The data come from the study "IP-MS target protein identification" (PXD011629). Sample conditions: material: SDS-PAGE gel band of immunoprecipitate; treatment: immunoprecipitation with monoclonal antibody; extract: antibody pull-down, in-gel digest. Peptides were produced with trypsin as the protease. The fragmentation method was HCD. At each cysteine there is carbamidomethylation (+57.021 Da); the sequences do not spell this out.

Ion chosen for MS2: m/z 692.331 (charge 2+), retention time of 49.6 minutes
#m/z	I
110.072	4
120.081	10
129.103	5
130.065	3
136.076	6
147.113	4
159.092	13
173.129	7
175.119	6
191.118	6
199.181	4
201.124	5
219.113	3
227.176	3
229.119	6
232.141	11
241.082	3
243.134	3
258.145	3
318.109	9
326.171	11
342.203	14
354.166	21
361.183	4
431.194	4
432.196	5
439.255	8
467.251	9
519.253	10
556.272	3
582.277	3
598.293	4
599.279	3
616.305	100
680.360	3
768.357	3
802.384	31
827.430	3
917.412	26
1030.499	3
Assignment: (pyro)-QEIIDWPGTEGR
Match confidence: 99%
Runners-up: n/a
Chemical formula: C61H90N16O21
Monoisotopic mass: 1382.6466 Da
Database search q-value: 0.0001
Order taken from the database: Q1-E2, G8-T9
Peak annotations: y6 (616.305), y7 (802.384), y8 (917.412), b3 (354.166), internal IID (342.203), immonium W (159.092), a3 (326.171), y2 (232.141), y5 (519.253), b4 (467.251), a4 (439.255), y1 (175.119), internal ID (229.119), internal ID-CO (201.124), internal II-CO (199.181), y3 (361.183), y6-H2O (598.293), b2 (241.082), b6 (768.357), y6-NH3 (599.279), internal EI (243.134), y9 (1030.499), internal II (227.176), b5 (582.277)